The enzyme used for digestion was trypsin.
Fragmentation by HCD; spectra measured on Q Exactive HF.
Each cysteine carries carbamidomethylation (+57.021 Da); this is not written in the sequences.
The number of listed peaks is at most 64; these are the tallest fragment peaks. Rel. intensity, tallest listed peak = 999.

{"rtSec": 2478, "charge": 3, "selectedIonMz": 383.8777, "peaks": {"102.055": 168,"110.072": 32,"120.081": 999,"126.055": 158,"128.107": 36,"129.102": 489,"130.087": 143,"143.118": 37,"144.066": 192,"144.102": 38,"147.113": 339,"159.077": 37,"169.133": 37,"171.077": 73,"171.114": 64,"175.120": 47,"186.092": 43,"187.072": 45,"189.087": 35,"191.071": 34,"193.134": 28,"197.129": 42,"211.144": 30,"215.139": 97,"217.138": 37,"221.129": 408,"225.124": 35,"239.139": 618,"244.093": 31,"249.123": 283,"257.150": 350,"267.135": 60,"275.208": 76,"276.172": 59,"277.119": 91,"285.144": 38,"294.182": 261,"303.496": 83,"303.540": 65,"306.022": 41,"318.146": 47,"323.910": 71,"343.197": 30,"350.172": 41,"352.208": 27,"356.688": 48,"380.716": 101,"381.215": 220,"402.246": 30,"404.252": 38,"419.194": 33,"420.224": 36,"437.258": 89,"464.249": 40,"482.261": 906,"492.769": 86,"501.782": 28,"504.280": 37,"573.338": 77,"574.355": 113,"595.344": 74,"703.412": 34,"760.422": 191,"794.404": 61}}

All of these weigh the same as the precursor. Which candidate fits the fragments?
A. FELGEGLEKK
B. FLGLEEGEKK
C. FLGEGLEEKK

Candidate A.

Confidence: near certain
Peak labels:
immonium E	102.06
immonium F	120.08
y(1)-H2O	129.10
y(1)-NH3	130.09
y(1)	147.11
internal-GEG	244.09
a(2)	249.12
y(2)	275.21
b(2)	277.12
y(6)-H2O++	343.20
y(6)++	352.21
y(7)++	380.72
y(3)	404.25
y(8)++	437.26
y(9)-H2O++	492.77
y(9)++	501.78
y(5)	574.36
y(6)	703.41
y(7)	760.42